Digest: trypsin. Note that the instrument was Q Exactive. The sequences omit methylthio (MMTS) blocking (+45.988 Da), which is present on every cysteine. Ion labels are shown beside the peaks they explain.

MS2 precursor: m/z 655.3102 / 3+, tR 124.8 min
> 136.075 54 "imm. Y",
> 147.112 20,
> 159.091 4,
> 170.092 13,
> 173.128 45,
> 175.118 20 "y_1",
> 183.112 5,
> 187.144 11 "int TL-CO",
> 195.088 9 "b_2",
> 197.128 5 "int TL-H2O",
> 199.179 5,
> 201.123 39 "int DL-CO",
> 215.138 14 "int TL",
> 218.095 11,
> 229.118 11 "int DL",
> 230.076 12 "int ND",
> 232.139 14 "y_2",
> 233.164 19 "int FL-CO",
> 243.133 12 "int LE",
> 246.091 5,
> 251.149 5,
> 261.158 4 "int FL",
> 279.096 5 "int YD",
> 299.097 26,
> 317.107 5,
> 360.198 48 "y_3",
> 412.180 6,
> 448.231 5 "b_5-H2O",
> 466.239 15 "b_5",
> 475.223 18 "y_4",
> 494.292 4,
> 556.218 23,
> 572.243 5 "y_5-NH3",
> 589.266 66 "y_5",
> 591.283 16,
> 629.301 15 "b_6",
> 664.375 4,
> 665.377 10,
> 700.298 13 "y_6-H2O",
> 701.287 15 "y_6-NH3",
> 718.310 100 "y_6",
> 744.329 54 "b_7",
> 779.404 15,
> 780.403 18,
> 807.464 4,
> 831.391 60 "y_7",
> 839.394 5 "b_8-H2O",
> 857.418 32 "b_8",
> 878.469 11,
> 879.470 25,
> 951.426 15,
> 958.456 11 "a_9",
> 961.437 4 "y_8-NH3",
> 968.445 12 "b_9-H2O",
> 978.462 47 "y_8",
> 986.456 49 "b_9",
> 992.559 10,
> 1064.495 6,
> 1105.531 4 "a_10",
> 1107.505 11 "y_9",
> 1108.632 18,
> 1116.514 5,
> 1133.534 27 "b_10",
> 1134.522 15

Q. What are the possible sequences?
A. GHGTLYDLEFLENDQGR
ID confidence: firm

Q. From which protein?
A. Saccharopine dehydrogenase [NAD(+), L-lysine-forming] (LYS1, P38998), residues 114 to 130.

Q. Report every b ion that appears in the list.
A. b2, b5, b6, b7, b8, b9 and b10.

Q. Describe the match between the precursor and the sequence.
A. The deviation from the calculated m/z of 655.3097 is +0.8 ppm.

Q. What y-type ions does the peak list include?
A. y1, y2, y3, y4, y5, y6, y7, y8 and y9.